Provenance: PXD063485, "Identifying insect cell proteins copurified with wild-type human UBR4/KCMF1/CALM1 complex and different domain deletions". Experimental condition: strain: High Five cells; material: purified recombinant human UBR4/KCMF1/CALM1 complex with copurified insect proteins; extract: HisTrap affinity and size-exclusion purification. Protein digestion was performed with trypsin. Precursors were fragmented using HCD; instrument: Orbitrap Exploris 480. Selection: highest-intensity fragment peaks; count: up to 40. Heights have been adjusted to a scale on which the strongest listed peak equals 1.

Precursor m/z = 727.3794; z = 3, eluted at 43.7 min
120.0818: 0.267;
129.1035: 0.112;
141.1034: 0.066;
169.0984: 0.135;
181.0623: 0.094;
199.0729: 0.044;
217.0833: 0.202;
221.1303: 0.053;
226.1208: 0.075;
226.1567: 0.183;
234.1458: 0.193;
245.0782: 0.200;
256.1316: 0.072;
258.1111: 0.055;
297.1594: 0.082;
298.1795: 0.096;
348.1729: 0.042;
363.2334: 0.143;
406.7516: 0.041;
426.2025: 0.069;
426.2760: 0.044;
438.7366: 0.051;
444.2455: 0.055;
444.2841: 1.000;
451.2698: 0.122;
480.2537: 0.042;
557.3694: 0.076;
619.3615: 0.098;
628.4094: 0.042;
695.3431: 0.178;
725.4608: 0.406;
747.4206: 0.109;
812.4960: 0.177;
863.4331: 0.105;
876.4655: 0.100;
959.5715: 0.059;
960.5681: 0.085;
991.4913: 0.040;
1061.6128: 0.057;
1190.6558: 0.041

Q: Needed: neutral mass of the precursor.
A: The neutral mass is 2179.116 Da, from (m/z − 1.00728) × 3.

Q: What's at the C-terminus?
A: K, that is, lysine.

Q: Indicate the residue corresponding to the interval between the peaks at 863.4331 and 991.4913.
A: The spacing comes out at 128.0582. That corresponds to glutamine (Q), residue mass 128.0586.

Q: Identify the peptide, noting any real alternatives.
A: DEPKPQPAQETFSPAIPLSK
Posterior probability: 99%

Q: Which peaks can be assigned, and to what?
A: 234.1458: y2 | 444.2841: y4 | 557.3694: y5 | 628.4094: y6 | 725.4608: y7 | 363.2334: y7^2 | 812.4960: y8 | 406.7516: y8^2 | 959.5715: y9 | 245.0782: b2 | 695.3431: b6 | 348.1729: b6^2 | 863.4331: b8 | 991.4913: b9 | 129.1035: y1-H2O | 426.2760: y4-H2O | 217.0833: a2 | 141.1034: int(PA-CO) | 169.0984: int(PA) | 226.1208: int(PQ) | 226.1567: int(PK) | 256.1316: int(SPA) | 258.1111: int(QE) | 297.1594: int(QPA) | 298.1795: int(PLS) | 426.2025: int(PAQE) | 451.2698: int(PKPQ) | 619.3615: int(PKPQPA) | 120.0818: imm. F

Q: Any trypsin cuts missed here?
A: Zero missed sites.

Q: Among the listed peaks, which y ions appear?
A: y2, y4, y5, y6, y7, y8 and y9.

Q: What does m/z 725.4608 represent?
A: At m/z 725.4608 the ion is y7, which denotes the last 7 residues (PAIPLSK), charge 1+.

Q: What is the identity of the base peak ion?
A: m/z 444.2841 is due to y4, that is, the last 4 residues (PLSK), charge 1+.